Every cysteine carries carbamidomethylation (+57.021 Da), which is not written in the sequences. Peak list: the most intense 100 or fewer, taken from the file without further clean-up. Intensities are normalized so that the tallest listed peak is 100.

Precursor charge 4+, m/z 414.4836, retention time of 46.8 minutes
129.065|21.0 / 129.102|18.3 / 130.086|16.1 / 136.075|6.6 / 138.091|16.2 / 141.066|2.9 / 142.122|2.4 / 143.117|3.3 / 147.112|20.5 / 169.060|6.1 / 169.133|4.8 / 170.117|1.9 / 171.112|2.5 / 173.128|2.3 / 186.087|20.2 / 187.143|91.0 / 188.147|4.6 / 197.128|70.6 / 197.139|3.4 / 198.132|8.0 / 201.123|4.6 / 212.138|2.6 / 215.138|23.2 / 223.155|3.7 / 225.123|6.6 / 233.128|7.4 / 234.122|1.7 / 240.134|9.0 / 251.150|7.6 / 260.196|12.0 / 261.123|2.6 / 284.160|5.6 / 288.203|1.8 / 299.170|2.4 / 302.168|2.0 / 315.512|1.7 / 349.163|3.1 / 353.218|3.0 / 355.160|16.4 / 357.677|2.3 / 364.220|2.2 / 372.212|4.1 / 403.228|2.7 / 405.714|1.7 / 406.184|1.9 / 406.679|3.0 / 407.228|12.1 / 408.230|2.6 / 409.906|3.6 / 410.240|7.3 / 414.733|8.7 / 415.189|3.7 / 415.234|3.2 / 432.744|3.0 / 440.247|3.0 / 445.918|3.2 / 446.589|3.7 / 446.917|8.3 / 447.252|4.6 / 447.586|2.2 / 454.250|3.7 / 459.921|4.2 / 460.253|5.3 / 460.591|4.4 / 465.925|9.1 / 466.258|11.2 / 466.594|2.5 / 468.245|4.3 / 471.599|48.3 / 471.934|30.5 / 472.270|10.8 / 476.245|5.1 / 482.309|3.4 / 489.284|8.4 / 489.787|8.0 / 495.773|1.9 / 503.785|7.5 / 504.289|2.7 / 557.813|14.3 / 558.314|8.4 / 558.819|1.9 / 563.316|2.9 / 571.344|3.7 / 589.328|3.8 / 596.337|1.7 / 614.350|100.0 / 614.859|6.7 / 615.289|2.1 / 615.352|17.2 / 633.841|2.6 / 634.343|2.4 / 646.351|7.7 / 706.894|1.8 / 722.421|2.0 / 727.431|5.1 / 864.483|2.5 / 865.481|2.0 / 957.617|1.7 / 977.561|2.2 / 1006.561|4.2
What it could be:
1) EIGQLHLTK[+72.0211]GVPYK 45%
2) none of these 55%
Assignments:
129.102  y1-18
130.086  y1-17
136.075  Imm-Y
147.112  y1
215.138  a2
225.123  b2-18
299.170  internal-IGQ
372.212  y9^3
407.228  y3
408.230  y3 13C
409.906  y10^3
432.744  y7^2
471.599  y12^3
471.934  y12^3 13C
472.270  y12^3 13C2
489.284  y8^2
489.787  y8^2 13C
557.813  y9^2
558.314  y9^2 13C
558.819  y9^2 13C2
563.316  y5
614.350  y10^2
706.894  y12^2
864.483  y7
865.481  y7 13C
977.561  y8

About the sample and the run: The biological material was derived from Nitrososphaera viennensis EN76. The sample: strain: EN76; material: membrane protein complex (ammonia monooxygenase band); treatment: DSSO cross-linking; medium: freshwater medium with ammonium chloride and pyruvate, continuous culture; extract: DDM membrane extract, BN-PAGE band 7. Proteolysis: trypsin. The instrument in this experiment was Q Exactive HF; ions were fragmented by HCD.